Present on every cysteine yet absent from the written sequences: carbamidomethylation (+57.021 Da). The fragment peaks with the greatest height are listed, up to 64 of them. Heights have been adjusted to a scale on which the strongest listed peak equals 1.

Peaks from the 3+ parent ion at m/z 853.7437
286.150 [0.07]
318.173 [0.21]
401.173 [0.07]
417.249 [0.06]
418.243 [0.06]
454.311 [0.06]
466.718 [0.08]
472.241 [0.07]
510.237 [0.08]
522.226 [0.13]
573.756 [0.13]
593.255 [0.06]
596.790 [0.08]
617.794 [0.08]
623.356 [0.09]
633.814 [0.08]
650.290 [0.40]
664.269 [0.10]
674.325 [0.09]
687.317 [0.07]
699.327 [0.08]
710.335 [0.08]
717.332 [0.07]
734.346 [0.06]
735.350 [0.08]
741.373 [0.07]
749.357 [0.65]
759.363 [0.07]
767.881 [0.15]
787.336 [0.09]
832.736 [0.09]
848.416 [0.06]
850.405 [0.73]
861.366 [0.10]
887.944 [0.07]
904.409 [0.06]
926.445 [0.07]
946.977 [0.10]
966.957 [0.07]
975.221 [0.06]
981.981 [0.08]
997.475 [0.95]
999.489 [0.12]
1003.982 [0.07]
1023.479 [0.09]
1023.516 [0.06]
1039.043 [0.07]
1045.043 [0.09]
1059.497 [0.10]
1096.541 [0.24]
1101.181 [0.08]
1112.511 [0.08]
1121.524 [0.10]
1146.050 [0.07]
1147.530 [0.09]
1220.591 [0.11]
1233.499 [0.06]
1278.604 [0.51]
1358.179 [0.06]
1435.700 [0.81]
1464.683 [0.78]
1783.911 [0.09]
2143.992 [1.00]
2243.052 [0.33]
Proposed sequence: AFVVPHSHMDVGWVFTVQESMR
Confidence: strong
Theoretical neutral mass: 2558.2199 Da; Mass error: -4.1 ppm; Backbone bonds with an ion: 10 of 21; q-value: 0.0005; From protein: Epididymis-specific alpha-mannosidase (Man2b2, O54782); Position in protein: 29-50; Order not shown by the fragments: A1-V4, H6-D10, G12-W13, E19-R22
Identified fragments:
286.150 [0.07] n/a
318.173 [0.21] n/a
401.173 [0.07] n/a
417.249 [0.06] b4
418.243 [0.06] n/a
454.311 [0.06] n/a
466.718 [0.08] n/a
472.241 [0.07] n/a
510.237 [0.08] n/a
522.226 [0.13] y4
573.756 [0.13] n/a
593.255 [0.06] n/a
596.790 [0.08] n/a
617.794 [0.08] n/a
623.356 [0.09] n/a
633.814 [0.08] n/a
650.290 [0.40] y5
664.269 [0.10] n/a
674.325 [0.09] n/a
687.317 [0.07] n/a
699.327 [0.08] n/a
710.335 [0.08] n/a
717.332 [0.07] n/a
734.346 [0.06] n/a
735.350 [0.08] n/a
741.373 [0.07] n/a
749.357 [0.65] y6
759.363 [0.07] n/a
767.881 [0.15] n/a
787.336 [0.09] n/a
832.736 [0.09] n/a
848.416 [0.06] n/a
850.405 [0.73] y7
861.366 [0.10] n/a
887.944 [0.07] n/a
904.409 [0.06] n/a
926.445 [0.07] n/a
946.977 [0.10] n/a
966.957 [0.07] n/a
975.221 [0.06] n/a
981.981 [0.08] n/a
997.475 [0.95] y8
999.489 [0.12] n/a
1003.982 [0.07] n/a
1023.479 [0.09] y17++
1023.516 [0.06] n/a
1039.043 [0.07] n/a
1045.043 [0.09] n/a
1059.497 [0.10] n/a
1096.541 [0.24] y9
1101.181 [0.08] n/a
1112.511 [0.08] y19-H2O++
1121.524 [0.10] b10
1146.050 [0.07] n/a
1147.530 [0.09] n/a
1220.591 [0.11] b11
1233.499 [0.06] n/a
1278.604 [0.51] n/a
1358.179 [0.06] n/a
1435.700 [0.81] n/a
1464.683 [0.78] n/a
1783.911 [0.09] n/a
2143.992 [1.00] n/a
2243.052 [0.33] n/a

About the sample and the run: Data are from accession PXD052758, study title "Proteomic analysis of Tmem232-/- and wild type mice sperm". The sample derives from Mus musculus. The sample: material: sperm from caudal epididymis; time: 8 weeks old; multiplexed genotypes: Tmem232 knockout and wild type. Digestion was done with trypsin. Data were collected on timsTOF Pro. The software merged each recognised isotope cluster into one peak at charge 1.